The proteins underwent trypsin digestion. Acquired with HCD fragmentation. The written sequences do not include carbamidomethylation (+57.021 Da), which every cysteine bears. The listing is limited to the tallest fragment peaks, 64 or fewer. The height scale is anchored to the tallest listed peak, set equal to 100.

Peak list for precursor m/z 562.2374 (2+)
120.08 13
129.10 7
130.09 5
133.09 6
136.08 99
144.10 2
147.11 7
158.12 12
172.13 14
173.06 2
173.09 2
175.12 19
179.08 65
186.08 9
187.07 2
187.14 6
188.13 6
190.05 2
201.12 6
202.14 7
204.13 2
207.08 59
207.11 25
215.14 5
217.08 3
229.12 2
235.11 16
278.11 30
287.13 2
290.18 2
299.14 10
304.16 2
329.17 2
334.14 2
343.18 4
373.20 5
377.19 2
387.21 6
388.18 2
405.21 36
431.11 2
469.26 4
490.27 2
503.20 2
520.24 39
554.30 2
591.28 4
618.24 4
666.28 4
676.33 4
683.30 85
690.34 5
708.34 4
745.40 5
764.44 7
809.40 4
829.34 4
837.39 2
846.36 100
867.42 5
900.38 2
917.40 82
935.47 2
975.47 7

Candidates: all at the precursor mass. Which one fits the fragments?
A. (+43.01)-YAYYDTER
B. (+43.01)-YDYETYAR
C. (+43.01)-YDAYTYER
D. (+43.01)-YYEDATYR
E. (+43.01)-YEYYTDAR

Best fit: A
Matched b and y ion counts: 9 for A, 3 for B, 4 for C, 3 for D and 3 for E.

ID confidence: almost certain, 99%
Labelled peaks:
846.36  y6
136.08  Y immonium
683.30  y5
917.40  y7
179.08  a1
207.08  b1
520.24  y4
405.21  y3
278.11  b2
207.11  int AY-CO
175.12  y1
235.11  int AY
829.34  y6-NH3
217.08  int DT
388.18  y3-NH3
304.16  y2
503.20  y4-NH3
900.38  y7-NH3
287.13  y2-NH3